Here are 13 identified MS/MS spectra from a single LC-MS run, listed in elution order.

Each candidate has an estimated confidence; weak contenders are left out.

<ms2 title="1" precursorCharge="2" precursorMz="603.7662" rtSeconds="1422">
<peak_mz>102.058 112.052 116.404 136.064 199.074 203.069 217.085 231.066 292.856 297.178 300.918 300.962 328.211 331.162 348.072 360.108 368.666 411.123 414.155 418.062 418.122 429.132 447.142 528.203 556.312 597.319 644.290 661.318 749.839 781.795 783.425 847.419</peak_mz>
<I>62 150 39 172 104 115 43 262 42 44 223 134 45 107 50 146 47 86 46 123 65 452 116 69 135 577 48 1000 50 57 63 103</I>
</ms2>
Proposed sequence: DDESVPQNM[Oxidation]R
Chance of being right: 90%
Could also be: none
Backbone bonds with an ion: 4 of 9
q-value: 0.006
Species: Brochothrix thermosphacta
Interpreted peaks: 661.318 y5, 331.162 y5 2+, 847.419 y7, 231.066 b2, 360.108 b3, 447.142 b4, 597.319 y5-CH4SO, 644.290 y5-NH3, 783.425 y7-CH4SO, 429.132 b4-H2O, 528.203 b5-H2O, 203.069 a2, 199.074 int ES-H2O, 217.085 int ES, 102.058 immonium E

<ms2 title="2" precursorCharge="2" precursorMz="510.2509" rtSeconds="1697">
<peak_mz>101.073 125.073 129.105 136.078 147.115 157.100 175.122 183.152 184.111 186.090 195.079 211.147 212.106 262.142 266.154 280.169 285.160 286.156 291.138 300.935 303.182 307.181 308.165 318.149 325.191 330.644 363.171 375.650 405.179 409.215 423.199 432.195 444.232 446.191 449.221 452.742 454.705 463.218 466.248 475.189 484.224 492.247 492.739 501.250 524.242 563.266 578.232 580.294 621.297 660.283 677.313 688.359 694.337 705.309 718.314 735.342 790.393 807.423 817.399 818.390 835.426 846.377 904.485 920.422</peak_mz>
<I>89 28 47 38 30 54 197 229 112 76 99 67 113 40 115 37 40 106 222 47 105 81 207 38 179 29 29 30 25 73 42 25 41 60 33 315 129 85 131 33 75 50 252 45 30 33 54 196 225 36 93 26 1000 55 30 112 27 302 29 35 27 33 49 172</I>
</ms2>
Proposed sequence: VGQNPDFDK
Chance of being right: 90%
Could also be: none
Backbone bonds with an ion: 8 of 8
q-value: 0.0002
Species: Brochothrix thermosphacta
Interpreted peaks: 147.115 y1, 262.142 y2, 409.215 y3, 524.242 y4, 621.297 y5, 735.342 y6, 920.422 y8, 157.100 b2, 285.160 b3, 718.314 y6-NH3, 846.377 y7-NH3, 423.199 y7-H2O 2+, 129.105 a2, 501.250 p-H2O 2+, 101.073 immonium Q
Likely interfering peptide: NPINNYQR, 2+, precursor 509.76. Ions: 175.122 y1, 212.106 b2, 303.182 y2, 325.191 b3, 466.248 y3, 580.294 y4, 694.337 y5, 807.423 y6

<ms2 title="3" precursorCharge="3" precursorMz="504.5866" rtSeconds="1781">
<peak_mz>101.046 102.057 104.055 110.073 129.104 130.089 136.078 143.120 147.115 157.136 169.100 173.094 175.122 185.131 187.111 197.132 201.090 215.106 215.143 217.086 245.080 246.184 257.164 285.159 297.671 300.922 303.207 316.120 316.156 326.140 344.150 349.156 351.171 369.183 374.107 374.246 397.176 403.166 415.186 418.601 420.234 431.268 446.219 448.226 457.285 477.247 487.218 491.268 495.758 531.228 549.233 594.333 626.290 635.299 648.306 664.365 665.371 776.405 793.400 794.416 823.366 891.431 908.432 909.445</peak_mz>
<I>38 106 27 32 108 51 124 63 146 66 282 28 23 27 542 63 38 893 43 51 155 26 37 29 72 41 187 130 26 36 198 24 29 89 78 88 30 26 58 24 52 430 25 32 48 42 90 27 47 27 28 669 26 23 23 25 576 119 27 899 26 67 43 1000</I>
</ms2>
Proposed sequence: EDM[Oxidation]VEAINHPVNK
Chance of being right: 90%
Could also be: none
Backbone bonds with an ion: 5 of 12
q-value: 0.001
Species: Brochothrix thermosphacta
Interpreted peaks: 147.115 y1, 457.285 y4, 594.333 y5, 297.671 y5 2+, 245.080 b2, 626.290 b11 2+, 129.104 y1-H2O, 130.089 y1-NH3, 374.107 b3-H2O, 102.057 a1, 217.086 a2, 104.055 immonium M, 110.073 immonium H

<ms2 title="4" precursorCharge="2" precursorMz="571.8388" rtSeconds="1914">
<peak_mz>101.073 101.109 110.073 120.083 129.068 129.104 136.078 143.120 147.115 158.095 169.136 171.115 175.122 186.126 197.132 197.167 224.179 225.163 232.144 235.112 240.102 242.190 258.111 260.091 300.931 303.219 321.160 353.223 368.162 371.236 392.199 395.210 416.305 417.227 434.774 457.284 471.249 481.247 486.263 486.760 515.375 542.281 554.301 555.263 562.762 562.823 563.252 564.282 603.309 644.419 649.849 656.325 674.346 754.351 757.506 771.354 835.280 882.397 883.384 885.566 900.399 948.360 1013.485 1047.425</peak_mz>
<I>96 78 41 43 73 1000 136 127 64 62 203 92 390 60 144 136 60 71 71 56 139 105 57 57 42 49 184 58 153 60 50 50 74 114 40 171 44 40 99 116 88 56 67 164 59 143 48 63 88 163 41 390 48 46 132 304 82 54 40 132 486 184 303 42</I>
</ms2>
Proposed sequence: EQQLEVIKR
Chance of being right: 99%
Could also be: none
Backbone bonds with an ion: 7 of 8
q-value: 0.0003
Interpreted peaks: 175.122 y1, 303.219 y2, 416.305 y3, 515.375 y4, 644.419 y5, 757.506 y6, 885.566 y7, 258.111 b2, 158.095 y1-NH3, 434.774 y7-NH3 2+, 240.102 b2-H2O, 368.162 b3-H2O, 481.247 b4-H2O, 101.073 immonium Q, 101.109 immonium K
Likely interfering peptide: KLENNFYGR, 2+, precursor 570.80. Ions: 232.144 y2, 242.190 b2, 371.236 b3, 395.210 y3, 542.281 y4, 656.325 y5

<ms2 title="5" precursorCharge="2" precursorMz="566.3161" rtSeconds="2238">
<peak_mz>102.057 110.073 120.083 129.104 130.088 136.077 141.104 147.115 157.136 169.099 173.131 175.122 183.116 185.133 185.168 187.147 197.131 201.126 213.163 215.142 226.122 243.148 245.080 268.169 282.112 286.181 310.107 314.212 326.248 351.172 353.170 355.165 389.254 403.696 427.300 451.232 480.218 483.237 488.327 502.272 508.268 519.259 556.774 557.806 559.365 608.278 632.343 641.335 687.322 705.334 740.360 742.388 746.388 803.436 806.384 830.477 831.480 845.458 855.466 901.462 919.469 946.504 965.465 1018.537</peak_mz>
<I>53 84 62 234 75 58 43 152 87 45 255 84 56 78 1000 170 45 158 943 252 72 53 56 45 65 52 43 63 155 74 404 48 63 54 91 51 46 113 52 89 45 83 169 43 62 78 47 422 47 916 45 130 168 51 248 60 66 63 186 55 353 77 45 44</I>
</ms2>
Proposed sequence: LVLTPGAEGM[Oxidation]K
Chance of being right: 99%
Could also be: none
Backbone bonds with an ion: 8 of 10
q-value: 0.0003
Species: Brochothrix thermosphacta
Interpreted peaks: 147.115 y1, 351.172 y3, 480.218 y4, 608.278 y6, 705.334 y7, 353.170 y7 2+, 806.384 y8, 403.696 y8 2+, 919.469 y9, 1018.537 y10, 213.163 b2, 326.248 b3, 427.300 b4, 129.104 y1-H2O, 130.088 y1-NH3, 641.335 y7-CH4SO, 687.322 y7-H2O, 742.388 y8-CH4SO, 855.466 y9-CH4SO, 901.462 y9-H2O, 451.232 y9-H2O 2+, 185.168 a2, 557.806 p-NH3 2+, 187.147 int LT-CO, 197.131 int LT-H2O, 215.142 int LT, 226.122 int PGA, 314.212 int VLT, 355.165 int PGAE, 102.057 immonium E

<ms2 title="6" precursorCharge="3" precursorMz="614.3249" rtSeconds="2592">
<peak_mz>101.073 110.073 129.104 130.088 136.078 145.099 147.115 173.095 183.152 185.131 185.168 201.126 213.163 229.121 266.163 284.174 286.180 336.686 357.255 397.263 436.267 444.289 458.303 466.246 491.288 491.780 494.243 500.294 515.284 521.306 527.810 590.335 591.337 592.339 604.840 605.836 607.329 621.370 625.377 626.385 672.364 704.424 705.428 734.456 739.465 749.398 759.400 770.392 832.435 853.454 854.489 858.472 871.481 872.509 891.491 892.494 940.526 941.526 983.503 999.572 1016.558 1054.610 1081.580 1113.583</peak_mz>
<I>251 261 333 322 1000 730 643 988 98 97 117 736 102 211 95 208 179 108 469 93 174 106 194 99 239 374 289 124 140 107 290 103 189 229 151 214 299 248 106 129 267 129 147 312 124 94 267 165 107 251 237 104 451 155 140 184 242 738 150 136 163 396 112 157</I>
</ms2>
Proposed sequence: TALKDGYYAVSPEEIGK
Chance of being right: 90%
Could also be: none
Backbone bonds with an ion: 7 of 16
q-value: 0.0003
Species: Brochothrix thermosphacta
Interpreted peaks: 147.115 y1, 672.364 y6, 336.686 y6 2+, 759.400 y7, 858.472 y8, 173.095 b2, 286.180 b3, 749.398 b7, 983.503 b9, 129.104 y1-H2O, 130.088 y1-NH3, 145.099 a2, 136.078 immonium Y
Likely interfering peptide: DIQHLYTPIK, 2+, precursor 614.35. Ions: 229.121 b2, 357.255 y3, 458.303 y4, 494.243 b4, 607.329 b5, 621.370 y5, 734.456 y6, 770.392 b6, 999.572 y8, 1081.580 b9

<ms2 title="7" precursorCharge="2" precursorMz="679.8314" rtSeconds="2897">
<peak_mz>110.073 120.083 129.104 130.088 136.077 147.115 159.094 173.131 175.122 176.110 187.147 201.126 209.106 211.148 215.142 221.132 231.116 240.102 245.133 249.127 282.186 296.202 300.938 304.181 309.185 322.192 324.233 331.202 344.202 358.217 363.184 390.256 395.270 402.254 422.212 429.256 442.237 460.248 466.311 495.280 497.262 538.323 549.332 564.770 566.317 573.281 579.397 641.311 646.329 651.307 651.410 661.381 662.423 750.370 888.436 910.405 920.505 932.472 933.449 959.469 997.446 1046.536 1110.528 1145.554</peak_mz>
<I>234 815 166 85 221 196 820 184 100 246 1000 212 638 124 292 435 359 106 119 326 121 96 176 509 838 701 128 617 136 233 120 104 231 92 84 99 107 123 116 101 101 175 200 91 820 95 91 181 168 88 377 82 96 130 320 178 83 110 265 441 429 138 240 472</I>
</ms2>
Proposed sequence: FTLSC[Carbamidomethyl]VM[Oxidation]EIDK
Chance of being right: 99%
Could also be: none
Backbone bonds with an ion: 6 of 10
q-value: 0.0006
Species: Brochothrix thermosphacta
Interpreted peaks: 147.115 y1, 651.307 y5, 750.370 y6, 910.405 y7, 997.446 y8, 1110.528 y9, 249.127 b2, 129.104 y1-H2O, 130.088 y1-NH3, 933.449 y8-CH4SO, 1046.536 y9-CH4SO, 231.116 b2-H2O, 344.202 b3-H2O, 221.132 a2, 120.083 immonium F
Likely interfering peptide: TLWANQWEPSK, 2+, precursor 680.35. Ions: 215.142 b2, 331.202 y3, 460.248 y4, 646.329 y5, 888.436 y7, 959.469 y8, 1145.554 y9

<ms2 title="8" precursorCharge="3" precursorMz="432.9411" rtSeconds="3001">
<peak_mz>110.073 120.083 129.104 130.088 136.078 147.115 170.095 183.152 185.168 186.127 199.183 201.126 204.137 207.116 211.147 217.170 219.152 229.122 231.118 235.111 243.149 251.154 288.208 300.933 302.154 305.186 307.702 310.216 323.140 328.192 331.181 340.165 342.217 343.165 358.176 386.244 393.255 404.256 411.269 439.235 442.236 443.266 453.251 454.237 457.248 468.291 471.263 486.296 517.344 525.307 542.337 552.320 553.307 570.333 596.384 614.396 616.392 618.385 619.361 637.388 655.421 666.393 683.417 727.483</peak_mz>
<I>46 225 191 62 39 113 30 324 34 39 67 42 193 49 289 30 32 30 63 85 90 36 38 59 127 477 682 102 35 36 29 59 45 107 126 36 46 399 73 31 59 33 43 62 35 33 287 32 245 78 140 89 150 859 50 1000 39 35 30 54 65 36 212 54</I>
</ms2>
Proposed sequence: KNDLVLPLVTGK
Chance of being right: 99%
Could also be: none
Backbone bonds with an ion: 10 of 11
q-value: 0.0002
Interpreted peaks: 147.115 y1, 204.137 y2, 305.186 y3, 404.256 y4, 517.344 y5, 614.396 y6, 307.702 y6 2+, 727.483 y7, 243.149 b2, 358.176 b3, 471.263 b4, 570.333 b5, 683.417 b6, 129.104 y1-H2O, 130.088 y1-NH3, 186.127 y2-H2O, 386.244 y4-H2O, 596.384 y6-H2O, 340.165 b3-H2O, 453.251 b4-H2O, 454.237 b4-NH3, 552.320 b5-H2O, 553.307 b5-NH3, 666.393 b6-NH3, 443.266 a4, 542.337 a5, 655.421 a6, 183.152 int LP-CO, 201.126 int VT, 211.147 int LP, 229.122 int DL, 310.216 int VLP, 328.192 int DLV, 343.165 int NDL, 411.269 int PLVT, 442.236 int NDLV, 468.291 int PLVTG

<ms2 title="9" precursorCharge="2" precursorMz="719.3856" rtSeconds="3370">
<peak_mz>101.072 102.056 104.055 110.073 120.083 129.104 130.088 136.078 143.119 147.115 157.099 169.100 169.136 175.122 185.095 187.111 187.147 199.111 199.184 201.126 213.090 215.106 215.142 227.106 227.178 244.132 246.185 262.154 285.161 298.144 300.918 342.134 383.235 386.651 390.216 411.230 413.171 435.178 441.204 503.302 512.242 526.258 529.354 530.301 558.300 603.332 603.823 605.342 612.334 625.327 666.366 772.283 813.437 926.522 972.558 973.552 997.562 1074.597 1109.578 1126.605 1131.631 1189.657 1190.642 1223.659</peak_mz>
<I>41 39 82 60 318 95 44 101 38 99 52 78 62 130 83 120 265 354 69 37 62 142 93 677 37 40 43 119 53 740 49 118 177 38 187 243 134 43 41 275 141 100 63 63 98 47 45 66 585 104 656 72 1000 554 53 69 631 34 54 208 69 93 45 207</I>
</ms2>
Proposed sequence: VDPEALFYLQSR
Chance of being right: 99%
Could also be: none
Backbone bonds with an ion: 10 of 11
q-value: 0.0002
Species: Brochothrix thermosphacta
Interpreted peaks: 175.122 y1, 262.154 y2, 390.216 y3, 503.302 y4, 666.366 y5, 813.437 y6, 926.522 y7, 997.562 y8, 1126.605 y9, 1223.659 y10, 612.334 y10 2+, 215.106 b2, 441.204 b4, 512.242 b5, 625.327 b6, 1109.578 y9-NH3, 603.332 y10-H2O 2+, 603.823 y10-NH3 2+, 187.111 a2, 185.095 int DP-CO, 199.111 int PE-CO, 213.090 int DP, 227.106 int PE, 298.144 int PEA, 342.134 int DPE, 411.230 int PEAL, 413.171 int DPEA, 558.300 int PEALF, 101.072 immonium Q, 102.056 immonium E, 120.083 immonium F, 136.078 immonium Y

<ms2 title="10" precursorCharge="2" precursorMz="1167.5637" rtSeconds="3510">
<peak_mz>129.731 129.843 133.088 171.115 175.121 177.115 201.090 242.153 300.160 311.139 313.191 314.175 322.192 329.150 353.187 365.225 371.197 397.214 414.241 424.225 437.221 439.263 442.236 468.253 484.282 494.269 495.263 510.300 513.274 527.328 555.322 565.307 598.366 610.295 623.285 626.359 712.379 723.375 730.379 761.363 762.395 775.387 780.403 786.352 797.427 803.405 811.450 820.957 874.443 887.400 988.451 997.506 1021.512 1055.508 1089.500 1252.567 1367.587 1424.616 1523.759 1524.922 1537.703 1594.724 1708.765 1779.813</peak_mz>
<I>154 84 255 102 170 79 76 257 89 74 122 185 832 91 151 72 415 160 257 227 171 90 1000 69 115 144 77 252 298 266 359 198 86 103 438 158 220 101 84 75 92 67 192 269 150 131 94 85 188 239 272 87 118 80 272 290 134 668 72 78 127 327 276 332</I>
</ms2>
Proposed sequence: AGLEAIANGLGDYTTTYGEDFR
Chance of being right: 99%
Could also be: none
Backbone bonds with an ion: 18 of 21
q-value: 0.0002
Species: Brochothrix thermosphacta
Interpreted peaks: 175.121 y1, 322.192 y2, 437.221 y3, 623.285 y5, 786.352 y6, 887.400 y7, 988.451 y8, 1089.500 y9, 1252.567 y10, 1367.587 y11, 1424.616 y12, 1537.703 y13, 1594.724 y14, 1708.765 y15, 1779.813 y16, 242.153 b3, 371.197 b4, 442.236 b5, 555.322 b6, 626.359 b7, 797.427 b9, 353.187 b4-H2O, 424.225 b5-H2O, 723.375 b8-NH3, 780.403 b9-NH3, 414.241 a5, 527.328 a6, 598.366 a7, 171.115 int GL, 201.090 int EA, 300.160 int GLE, 314.175 int LEA

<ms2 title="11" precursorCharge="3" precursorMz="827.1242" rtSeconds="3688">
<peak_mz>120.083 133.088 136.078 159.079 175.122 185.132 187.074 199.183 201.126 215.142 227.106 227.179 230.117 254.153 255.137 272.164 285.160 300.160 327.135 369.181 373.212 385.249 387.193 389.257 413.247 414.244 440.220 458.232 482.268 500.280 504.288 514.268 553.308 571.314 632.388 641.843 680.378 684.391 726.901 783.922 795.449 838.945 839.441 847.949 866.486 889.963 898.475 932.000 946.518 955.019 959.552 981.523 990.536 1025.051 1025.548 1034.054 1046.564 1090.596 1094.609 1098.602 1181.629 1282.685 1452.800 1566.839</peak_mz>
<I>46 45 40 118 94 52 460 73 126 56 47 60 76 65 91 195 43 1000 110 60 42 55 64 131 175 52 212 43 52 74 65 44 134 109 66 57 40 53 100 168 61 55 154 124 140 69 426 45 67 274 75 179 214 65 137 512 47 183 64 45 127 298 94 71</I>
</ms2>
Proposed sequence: DALLSALTQNGITSIDAYKDTLR
Chance of being right: 90%
Could also be: none
Backbone bonds with an ion: 18 of 22
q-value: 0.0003
Species: Brochothrix thermosphacta
Interpreted peaks: 175.122 y1, 389.257 y3, 504.288 y4, 632.388 y5, 795.449 y6, 866.486 y7, 1094.609 y9, 1181.629 y10, 1282.685 y11, 641.843 y11 2+, 1452.800 y13, 726.901 y13 2+, 1566.839 y14, 783.922 y14 2+, 847.949 y15 2+, 898.475 y16 2+, 955.019 y17 2+, 990.536 y18 2+, 1034.054 y19 2+, 1090.596 y20 2+, 187.074 b2, 300.160 b3, 413.247 b4, 500.280 b5, 571.314 b6, 838.945 y15-H2O 2+, 839.441 y15-NH3 2+, 889.963 y16-NH3 2+, 981.523 y18-H2O 2+, 1025.051 y19-H2O 2+, 1025.548 y19-NH3 2+, 482.268 b5-H2O, 553.308 b6-H2O, 159.079 a2, 272.164 a3, 385.249 a4, 185.132 int AL, 199.183 int LL-CO, 201.126 int LS, 215.142 int LT, 227.179 int LL, 230.117 int TQ, 285.160 int NGI, 373.212 int SALT, 387.193 int SIDA, 414.244 int ALTQ, 136.078 immonium Y

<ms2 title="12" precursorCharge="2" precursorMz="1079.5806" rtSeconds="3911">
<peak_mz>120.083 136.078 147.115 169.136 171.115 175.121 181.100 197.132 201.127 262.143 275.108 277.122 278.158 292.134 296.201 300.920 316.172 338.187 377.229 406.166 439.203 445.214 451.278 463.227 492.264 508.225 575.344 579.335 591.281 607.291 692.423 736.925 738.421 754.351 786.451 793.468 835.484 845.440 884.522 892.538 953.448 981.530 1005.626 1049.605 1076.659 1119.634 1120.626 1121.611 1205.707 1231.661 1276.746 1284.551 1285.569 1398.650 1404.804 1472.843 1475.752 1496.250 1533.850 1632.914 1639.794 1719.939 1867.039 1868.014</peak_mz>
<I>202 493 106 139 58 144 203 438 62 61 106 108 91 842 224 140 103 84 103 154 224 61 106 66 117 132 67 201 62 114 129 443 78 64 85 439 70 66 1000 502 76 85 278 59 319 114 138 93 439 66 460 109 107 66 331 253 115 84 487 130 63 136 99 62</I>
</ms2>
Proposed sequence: YQFSVEQAEAIVTLQLYR
Chance of being right: 99%
Could also be: none
Backbone bonds with an ion: 16 of 17
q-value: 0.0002
Species: Brochothrix thermosphacta
Interpreted peaks: 175.121 y1, 338.187 y2, 451.278 y3, 579.335 y4, 692.423 y5, 793.468 y6, 892.538 y7, 1005.626 y8, 1076.659 y9, 1205.707 y10, 1276.746 y11, 1404.804 y12, 1533.850 y13, 1632.914 y14, 1719.939 y15, 1867.039 y16, 292.134 b2, 439.203 b3, 754.351 b6, 953.448 b8, 275.108 b2-NH3, 508.225 b4-H2O, 607.291 b5-H2O, 201.127 int VT, 463.227 int FSVE, 120.083 immonium F, 136.078 immonium Y

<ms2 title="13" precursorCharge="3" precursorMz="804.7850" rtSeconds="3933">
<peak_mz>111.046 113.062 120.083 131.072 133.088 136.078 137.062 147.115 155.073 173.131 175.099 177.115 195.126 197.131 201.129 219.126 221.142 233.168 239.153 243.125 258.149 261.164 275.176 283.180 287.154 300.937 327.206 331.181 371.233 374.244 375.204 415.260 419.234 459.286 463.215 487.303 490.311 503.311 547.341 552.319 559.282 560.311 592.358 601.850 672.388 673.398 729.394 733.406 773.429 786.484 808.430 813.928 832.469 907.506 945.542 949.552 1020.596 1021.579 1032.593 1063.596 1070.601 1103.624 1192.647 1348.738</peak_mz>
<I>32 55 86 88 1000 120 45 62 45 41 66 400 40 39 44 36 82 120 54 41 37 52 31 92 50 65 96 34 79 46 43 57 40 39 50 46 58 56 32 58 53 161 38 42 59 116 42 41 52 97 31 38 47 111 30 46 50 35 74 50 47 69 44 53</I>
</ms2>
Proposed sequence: ELLHVTDVITVENYLLGEVQK
Chance of being right: 99%
Could also be: none
Backbone bonds with an ion: 13 of 20
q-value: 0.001
Species: Brochothrix thermosphacta
Interpreted peaks: 147.115 y1, 275.176 y2, 374.244 y3, 560.311 y5, 673.398 y6, 786.484 y7, 949.552 y8, 1063.596 y9, 1192.647 y10, 592.358 b5, 808.430 b7, 907.506 b8, 1020.596 b9, 813.928 b14 2+, 258.149 y2-NH3, 1103.624 b10-H2O, 552.319 b10-H2O 2+, 601.850 b11-H2O 2+, 136.078 immonium Y

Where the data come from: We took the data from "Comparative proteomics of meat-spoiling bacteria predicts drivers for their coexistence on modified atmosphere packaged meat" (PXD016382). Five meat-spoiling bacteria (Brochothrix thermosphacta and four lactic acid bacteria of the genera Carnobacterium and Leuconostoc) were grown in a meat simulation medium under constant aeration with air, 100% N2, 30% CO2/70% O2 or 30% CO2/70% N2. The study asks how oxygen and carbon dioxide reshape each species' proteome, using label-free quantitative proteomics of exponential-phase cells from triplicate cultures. Protease: trypsin. Tandem mass spectra were obtained on Q Exactive HF-X by means of HCD fragmentation.